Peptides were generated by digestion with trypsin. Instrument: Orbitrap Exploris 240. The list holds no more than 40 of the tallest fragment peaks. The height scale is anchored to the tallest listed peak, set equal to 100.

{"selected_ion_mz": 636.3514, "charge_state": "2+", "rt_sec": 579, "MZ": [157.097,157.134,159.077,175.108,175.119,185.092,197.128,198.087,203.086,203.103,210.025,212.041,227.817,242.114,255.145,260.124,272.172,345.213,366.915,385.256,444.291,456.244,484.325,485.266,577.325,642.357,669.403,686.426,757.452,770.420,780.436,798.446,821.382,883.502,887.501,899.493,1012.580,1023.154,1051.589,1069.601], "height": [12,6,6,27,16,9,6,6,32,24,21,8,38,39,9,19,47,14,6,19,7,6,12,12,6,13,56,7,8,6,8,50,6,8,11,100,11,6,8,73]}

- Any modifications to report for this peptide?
  Modifications to report: none.

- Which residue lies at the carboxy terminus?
  R, that is, arginine.

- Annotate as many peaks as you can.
  - y1 +R, 175.119
- y2 +P, 272.172
- y3 +I, 385.256
- y4 +V, 484.325
- y6 +GQ, 669.403
- y7 +E, 798.446
- y8 +T, 899.493
- y9 +L, 1012.580
- y10 +G, 1069.601
- b2 +TT, 203.103
- b3 +G, 260.124
- y2-NH3, 255.145
- y7-H2O, 780.436
- y10-H2O, 1051.589
- b2-H2O, 185.092
- b3-H2O, 242.114
- b5-H2O, 456.244
- a2, 175.108
- int(TG), 159.077

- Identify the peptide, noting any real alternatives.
  TTGLTEGQVIPR (firm)